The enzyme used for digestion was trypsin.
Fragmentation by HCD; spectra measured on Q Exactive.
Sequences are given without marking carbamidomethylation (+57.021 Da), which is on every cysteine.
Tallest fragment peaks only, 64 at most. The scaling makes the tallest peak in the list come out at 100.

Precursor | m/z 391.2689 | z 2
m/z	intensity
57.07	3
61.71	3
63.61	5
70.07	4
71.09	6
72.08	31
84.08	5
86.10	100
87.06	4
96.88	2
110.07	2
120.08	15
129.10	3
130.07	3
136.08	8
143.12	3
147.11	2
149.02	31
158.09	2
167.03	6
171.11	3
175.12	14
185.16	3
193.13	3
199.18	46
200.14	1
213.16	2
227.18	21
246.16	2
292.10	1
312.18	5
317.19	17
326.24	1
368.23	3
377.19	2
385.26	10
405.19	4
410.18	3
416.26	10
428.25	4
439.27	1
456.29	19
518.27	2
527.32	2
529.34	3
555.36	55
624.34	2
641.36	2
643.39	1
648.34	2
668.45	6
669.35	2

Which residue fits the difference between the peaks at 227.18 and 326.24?
Gap: 99.06 | Match: valine (V) | Residue mass: 99.07

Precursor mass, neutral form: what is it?
The m/z less the proton mass (1.00728), all multiplied by 2, is 780.523 Da.

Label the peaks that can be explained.
70.07	immonium P
72.08	immonium V
86.10	immonium L/I
143.12	internal VA-CO
158.09	y1-NH3
171.11	internal VA
175.12	y1
185.16	internal LV-CO
199.18	a2
213.16	internal LV
227.18	b2
326.24	b3
368.23	y3-NH3
385.26	y3
439.27	y4-NH3
456.29	y4
555.36	y5
668.45	y6

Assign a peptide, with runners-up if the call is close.
LLVAPLR
Est. probability: 99%

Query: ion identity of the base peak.
For m/z 86.10, the assignment is immonium L/I: the immonium ion of leucine or isoleucine.

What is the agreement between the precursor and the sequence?
theoretical_mz=391.2684; error=+1.4 ppm.